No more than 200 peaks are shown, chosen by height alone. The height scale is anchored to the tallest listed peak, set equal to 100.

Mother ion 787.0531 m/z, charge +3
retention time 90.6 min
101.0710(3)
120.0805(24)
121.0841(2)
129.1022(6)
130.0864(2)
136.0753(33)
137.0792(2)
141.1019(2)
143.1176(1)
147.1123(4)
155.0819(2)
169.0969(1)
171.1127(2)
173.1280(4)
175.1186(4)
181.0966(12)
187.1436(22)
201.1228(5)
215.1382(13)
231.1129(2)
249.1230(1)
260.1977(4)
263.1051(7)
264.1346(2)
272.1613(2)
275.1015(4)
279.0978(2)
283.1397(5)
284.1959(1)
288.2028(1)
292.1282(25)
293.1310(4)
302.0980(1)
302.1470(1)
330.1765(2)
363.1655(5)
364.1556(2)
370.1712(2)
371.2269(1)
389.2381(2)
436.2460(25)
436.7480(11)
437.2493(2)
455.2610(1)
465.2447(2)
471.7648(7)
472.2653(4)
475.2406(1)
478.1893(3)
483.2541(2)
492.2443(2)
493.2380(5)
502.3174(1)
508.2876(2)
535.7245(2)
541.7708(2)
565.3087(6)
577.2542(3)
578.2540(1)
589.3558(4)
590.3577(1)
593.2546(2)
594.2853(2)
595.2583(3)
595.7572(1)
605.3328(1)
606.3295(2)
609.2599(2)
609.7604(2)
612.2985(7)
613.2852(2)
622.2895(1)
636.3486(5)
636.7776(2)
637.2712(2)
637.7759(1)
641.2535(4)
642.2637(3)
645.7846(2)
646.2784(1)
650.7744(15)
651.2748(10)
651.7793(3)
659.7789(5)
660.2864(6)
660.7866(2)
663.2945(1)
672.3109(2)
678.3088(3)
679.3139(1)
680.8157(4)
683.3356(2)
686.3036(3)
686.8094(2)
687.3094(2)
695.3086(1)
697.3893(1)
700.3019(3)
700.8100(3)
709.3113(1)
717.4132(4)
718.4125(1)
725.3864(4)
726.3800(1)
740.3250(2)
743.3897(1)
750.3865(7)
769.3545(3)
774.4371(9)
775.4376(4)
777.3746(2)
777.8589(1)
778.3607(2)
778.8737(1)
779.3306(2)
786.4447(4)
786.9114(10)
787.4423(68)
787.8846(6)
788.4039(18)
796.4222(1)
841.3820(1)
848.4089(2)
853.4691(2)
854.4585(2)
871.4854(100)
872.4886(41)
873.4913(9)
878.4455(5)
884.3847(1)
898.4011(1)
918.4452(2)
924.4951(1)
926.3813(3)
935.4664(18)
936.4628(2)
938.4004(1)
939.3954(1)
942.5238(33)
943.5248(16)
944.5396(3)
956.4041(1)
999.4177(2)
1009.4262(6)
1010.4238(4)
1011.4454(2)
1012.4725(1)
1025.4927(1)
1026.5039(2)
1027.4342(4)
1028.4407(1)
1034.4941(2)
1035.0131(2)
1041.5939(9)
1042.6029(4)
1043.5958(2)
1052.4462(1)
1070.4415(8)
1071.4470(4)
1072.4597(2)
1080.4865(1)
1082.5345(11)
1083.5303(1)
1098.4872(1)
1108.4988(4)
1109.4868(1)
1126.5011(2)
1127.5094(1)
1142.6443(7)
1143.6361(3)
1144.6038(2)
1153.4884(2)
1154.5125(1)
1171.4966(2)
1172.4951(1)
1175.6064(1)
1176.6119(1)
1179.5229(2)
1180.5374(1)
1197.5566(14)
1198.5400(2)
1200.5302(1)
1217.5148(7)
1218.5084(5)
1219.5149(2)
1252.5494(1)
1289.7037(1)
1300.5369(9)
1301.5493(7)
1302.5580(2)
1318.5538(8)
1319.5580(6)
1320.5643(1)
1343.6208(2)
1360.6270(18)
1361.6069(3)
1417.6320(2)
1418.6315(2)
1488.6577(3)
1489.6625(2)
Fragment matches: {"147.11": "y1", "260.20": "y2", "389.24": "y3", "502.32": "y4", "589.36": "y5", "717.41": "y6", "774.44": "y7", "871.49": "y8", "436.25": "y8++", "942.52": "y9", "471.76": "y9++", "1041.59": "y10", "1142.64": "y11", "1289.70": "y12", "292.13": "b2", "363.17": "b3", "478.19": "b4", "641.25": "b5", "769.35": "b6", "884.38": "b7", "999.42": "b8", "1070.44": "b9", "535.72": "b9++", "1217.51": "b10", "609.26": "b10++", "1318.55": "b11", "659.78": "b11++", "1417.63": "b12", "709.31": "b12++", "1488.66": "b13", "129.10": "y1-H2O", "130.09": "y1-NH3", "371.23": "y3-H2O", "853.47": "y8-H2O", "854.46": "y8-NH3", "636.35": "y12-H2O++", "1025.49": "y19-H2O++", "275.10": "b2-NH3", "1052.45": "b9-H2O", "1300.54": "b11-H2O", "650.77": "b11-H2O++", "700.30": "b12-H2O++", "264.13": "a2", "141.10": "internal-AP-CO", "143.12": "internal-VA-CO", "155.08": "internal-PG", "169.10": "internal-AP", "171.11": "internal-VA", "173.13": "internal-TV-CO", "201.12": "internal-TV", "231.11": "internal-FT-H2O", "249.12": "internal-FT", "272.16": "internal-TVA", "279.10": "internal-DY", "283.14": "internal-PGQ", "302.10": "internal-DDA", "370.17": "internal-PGQS", "483.25": "internal-PGQSI", "612.30": "internal-PGQSIE", "101.07": "immonium Q", "120.08": "immonium F", "136.08": "immonium Y", "121.08": "immonium F 13C", "137.08": "immonium Y 13C", "293.13": "b2 13C", "436.75": "y8++ 13C", "437.25": "y8++ 13C2", "472.27": "y9++ 13C", "590.36": "y5 13C", "609.76": "b10++ 13C", "651.27": "b11-H2O++ 13C", "651.78": "b11-H2O++ 13C2", "660.29": "b11++ 13C", "660.79": "b11++ 13C2", "700.81": "b12-H2O++ 13C", "718.41": "y6 13C", "775.44": "y7 13C", "872.49": "y8 13C", "873.49": "y8 13C2", "943.52": "y9 13C", "1042.60": "y10 13C", "1071.45": "b9 13C", "1072.46": "b9 13C2", "1218.51": "b10 13C", "1219.51": "b10 13C2", "1301.55": "b11-H2O 13C", "1302.56": "b11-H2O 13C2", "1319.56": "b11 13C", "1320.56": "b11 13C2", "1418.63": "b12 13C", "1489.66": "b13 13C"}
Candidate: YQADYKDDAFTVAPGQSIELK
Certainty: 0.65
Runners-up: YQADYKDDAFTVAPGQSLELK - 0.30
Mass alone cannot separate the I and L versions.
Observed mass: 2358.137 Da
Probable second peptide in the scan: TIYDFGQNAGGYIR (2+, m/z 787.88): y1 175.12, b2 215.14, y2 288.20, y4 508.29, y5 565.31, y7 750.39, y8 878.45, y9 935.47, y10 1082.53, y11 1197.56, y12 1360.63

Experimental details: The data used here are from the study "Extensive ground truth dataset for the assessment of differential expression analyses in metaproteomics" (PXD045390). Peptides were generated by digestion with trypsin. Recorded with HCD fragmentation (instrument: Orbitrap Exploris 480).